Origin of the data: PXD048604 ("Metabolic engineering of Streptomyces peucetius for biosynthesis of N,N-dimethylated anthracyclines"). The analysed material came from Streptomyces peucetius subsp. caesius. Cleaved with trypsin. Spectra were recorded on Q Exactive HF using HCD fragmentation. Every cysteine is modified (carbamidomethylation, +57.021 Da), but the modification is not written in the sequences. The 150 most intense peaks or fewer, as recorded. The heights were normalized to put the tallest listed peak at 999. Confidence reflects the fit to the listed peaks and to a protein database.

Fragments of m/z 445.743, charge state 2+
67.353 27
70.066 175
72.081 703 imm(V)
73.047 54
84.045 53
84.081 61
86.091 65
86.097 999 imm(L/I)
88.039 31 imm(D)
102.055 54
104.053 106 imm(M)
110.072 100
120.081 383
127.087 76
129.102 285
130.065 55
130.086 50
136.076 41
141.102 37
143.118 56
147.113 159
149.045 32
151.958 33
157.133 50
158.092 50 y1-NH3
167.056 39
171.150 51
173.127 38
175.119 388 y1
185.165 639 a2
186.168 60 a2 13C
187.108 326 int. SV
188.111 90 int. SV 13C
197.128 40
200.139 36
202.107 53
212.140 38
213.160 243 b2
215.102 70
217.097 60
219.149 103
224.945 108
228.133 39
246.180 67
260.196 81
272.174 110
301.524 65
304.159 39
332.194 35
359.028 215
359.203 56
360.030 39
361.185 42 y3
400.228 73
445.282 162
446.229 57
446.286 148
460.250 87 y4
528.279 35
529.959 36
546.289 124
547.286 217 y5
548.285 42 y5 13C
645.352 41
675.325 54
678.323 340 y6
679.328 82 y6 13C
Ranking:
  LVMSVADR: 98%
Mods: none
Theoretical neutral mass: 889.4691 Da
Protein: ATP-binding cassette domain-containing protein (OGH68_08660, A0ABY6I3I9)
Position in protein: 239-246
Observed mass: 889.471 Da